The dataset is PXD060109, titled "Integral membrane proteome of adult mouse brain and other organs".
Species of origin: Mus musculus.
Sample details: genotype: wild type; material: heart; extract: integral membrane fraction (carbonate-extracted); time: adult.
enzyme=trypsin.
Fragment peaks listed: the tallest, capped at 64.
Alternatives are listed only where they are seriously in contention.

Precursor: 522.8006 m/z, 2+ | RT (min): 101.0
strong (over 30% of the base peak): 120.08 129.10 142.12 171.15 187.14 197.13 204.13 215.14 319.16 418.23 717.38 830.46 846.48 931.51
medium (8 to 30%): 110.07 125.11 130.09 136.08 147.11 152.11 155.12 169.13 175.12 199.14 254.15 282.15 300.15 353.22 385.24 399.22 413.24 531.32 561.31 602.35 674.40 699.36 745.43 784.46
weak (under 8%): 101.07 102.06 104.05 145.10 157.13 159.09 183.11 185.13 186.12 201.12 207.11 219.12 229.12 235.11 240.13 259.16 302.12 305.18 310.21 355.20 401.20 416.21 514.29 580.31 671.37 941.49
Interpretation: LTLS[Formyl]ALVDGK
Probability: 90%
Mods: formylation on S4
Error: +0.4 ppm
Explained intensity: 59%
Backbone bonds with an ion: 9 of 9
Protein: Non-selective voltage-gated ion channel VDAC2 (Vdac2, Q60930)
Position in protein: 269-278
Observed mass: 1043.587 Da
Order not shown by the fragments: none
Peak labels: 129.10: y1-H2O; 130.09: y1-NH3; 147.11: y1; 157.13: AL-CO internal; 185.13: AL internal; 186.12: y2-H2O; 187.14: a2; 197.13: b2-H2O; 201.12: LS[Formyl]-CO internal; 204.13: y2; 215.14: b2; 229.12: LS[Formyl] internal; 282.15: LS[Formyl]A-H2O internal; 300.15: LS[Formyl]A internal; 310.21: b3-H2O; 319.16: y3; 399.22: S[Formyl]ALV internal; 401.20: y4-NH3; 413.24: LS[Formyl]AL internal; 418.23: y4; 514.29: b5; 531.32: y5; 602.35: y6; 699.36: y7-H2O; 717.38: y7; 830.46: y8; 931.51: y9